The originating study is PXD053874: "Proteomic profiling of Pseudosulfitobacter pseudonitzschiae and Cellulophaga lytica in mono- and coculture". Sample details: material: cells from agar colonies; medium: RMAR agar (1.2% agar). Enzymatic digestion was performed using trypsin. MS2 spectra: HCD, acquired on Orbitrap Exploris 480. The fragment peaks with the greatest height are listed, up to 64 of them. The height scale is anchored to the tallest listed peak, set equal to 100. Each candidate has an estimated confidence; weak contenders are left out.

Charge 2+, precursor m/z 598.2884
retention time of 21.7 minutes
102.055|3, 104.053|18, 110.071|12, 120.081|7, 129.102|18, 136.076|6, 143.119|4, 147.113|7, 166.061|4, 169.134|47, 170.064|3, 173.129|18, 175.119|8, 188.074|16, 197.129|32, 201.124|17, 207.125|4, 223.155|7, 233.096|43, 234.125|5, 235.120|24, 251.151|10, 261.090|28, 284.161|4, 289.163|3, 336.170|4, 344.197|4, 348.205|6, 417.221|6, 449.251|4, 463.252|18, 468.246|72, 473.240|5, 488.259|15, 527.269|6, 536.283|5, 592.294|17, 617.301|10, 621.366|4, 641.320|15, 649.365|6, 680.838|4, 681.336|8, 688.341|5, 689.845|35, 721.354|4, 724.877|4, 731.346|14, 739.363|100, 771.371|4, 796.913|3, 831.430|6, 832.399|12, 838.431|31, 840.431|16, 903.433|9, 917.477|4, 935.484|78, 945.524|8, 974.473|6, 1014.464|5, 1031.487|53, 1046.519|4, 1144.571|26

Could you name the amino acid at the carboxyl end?
Lysine (K).

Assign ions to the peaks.
Imm-E (102.055); Imm-M (104.053); Imm-F (120.081); y1-H2O (129.102); y1 (147.113); int. PV-CO (169.134); int. PV (197.129); a2 (233.096); b2 (261.090); int. PVF (344.197); y4 (463.252); y8++ (468.246); int. EPVF (473.240); y5 (592.294); y6-H2O (721.354); y6 (739.363); y7 (838.431); y8-H2O (917.477); y8 (935.484); y9-H2O (1046.519)

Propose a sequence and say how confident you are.
MEPVFESQTK
Est. probability: 0.99

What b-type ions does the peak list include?
b2.

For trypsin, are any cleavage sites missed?
None present.

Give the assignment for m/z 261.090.
The identity of the m/z 261.090 peak is b2: the first 2 residues (ME), charge 1+.